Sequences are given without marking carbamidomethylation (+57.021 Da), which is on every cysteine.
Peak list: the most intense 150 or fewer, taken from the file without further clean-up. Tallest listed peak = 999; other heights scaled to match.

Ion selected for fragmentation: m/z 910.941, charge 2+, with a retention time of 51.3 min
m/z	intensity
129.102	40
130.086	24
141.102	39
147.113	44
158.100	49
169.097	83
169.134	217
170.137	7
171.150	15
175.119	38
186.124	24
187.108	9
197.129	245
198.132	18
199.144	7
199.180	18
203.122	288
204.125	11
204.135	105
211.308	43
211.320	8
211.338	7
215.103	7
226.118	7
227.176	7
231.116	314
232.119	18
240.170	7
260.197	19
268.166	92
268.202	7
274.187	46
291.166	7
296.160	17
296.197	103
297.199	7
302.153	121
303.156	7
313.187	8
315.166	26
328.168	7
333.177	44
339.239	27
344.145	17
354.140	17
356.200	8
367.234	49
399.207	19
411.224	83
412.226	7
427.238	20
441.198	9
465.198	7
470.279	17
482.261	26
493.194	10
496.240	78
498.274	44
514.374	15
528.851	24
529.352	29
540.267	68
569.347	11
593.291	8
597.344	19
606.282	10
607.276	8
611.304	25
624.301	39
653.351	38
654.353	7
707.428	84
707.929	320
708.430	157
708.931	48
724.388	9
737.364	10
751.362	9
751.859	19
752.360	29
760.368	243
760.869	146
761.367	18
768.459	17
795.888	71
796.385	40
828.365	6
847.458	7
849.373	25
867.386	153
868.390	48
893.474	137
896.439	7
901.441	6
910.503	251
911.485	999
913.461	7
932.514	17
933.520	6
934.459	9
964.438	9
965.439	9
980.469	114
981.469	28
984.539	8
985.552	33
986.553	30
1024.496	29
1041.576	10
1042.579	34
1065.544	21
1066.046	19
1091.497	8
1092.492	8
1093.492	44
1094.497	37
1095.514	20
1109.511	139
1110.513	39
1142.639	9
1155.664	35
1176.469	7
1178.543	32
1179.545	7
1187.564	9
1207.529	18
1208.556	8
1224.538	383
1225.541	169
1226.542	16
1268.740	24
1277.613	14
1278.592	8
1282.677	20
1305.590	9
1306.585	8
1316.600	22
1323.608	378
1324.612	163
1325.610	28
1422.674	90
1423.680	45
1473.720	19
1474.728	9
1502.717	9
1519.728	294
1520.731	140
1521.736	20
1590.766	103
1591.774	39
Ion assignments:
  147.113 y1
  204.135 y2
  333.177 y3
  496.240 y4
  624.301 y5
  752.360 y6
  867.386 y7
  980.469 y8
  1109.511 y9
  1224.538 y10
  1323.608 y11
  1422.674 y12
  1519.728 y13
  760.368 y13^2
  1590.766 y14
  795.888 y14^2
  231.116 b2
  302.153 b3
  399.207 b4
  498.274 b5
  597.344 b6
  129.102 y1-18
  130.086 y1-17
  186.124 y2-18
  187.108 y2-17
  315.166 y3-18
  607.276 y5-17
  849.373 y7-18
  1091.497 y9-18
  1305.590 y11-18
  751.362 y13-18^2
  751.859 y13-17^2
  203.122 a2
  470.279 a5
  569.347 a6
  141.102 internal AP-28
  169.097 internal AP
  169.134 internal PV-28
  171.150 internal VV-28
  197.129 internal PV
  199.144 internal VV
  215.103 internal VD
  268.166 internal VAP
  296.197 internal PVV
  344.145 internal VDE
  367.234 internal VAPV
  411.224 internal PVVD
  540.267 internal PVVDE
  653.351 internal PVVDEI
  170.137 internal PV-28 isotope
  198.132 internal PV isotope
  204.125 a2 isotope
  232.119 b2 isotope
  297.199 internal PVV isotope
  303.156 b3 isotope
  412.226 internal PVVD isotope
  654.353 internal PVVDEI isotope
  760.869 y13^2 isotope
  761.367 y13^2 2nd isotope
  796.385 y14^2 isotope
  868.390 y7 isotope
  981.469 y8 isotope
  1092.492 y9-18 isotope
  1110.513 y9 isotope
  1225.541 y10 isotope
  1226.542 y10 2nd isotope
  1306.585 y11-18 isotope
  1324.612 y11 isotope
  1325.610 y11 2nd isotope
  1423.680 y12 isotope
  1520.731 y13 isotope
  1521.736 y13 2nd isotope
  1591.774 y14 isotope
Best hit: MVAPVVDEIS[+27.9949]QQYEGK (strong)
PTMs: formylation on S10
Monoisotopic mass: 1819.8662 Da
Protein: Thioredoxin (trxA, P52231)
Species: Synechocystis sp.
Measured neutral mass: 1819.867 Da
Residues the ladder does not order: M1-V2

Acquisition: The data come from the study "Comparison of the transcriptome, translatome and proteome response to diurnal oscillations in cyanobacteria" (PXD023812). This one is from Synechocystis sp. PCC 6803 substr. GT-I. Sample details: strain: PCC 6803 substrain GT-I; material: cells; medium: BG-11; setting: turbidostat photobioreactor, artificial day-night light regime, 7% CO2. Digestion of the proteins employed trypsin. The mass spectrometer used was Q Exactive HF, with HCD as the fragmentation method.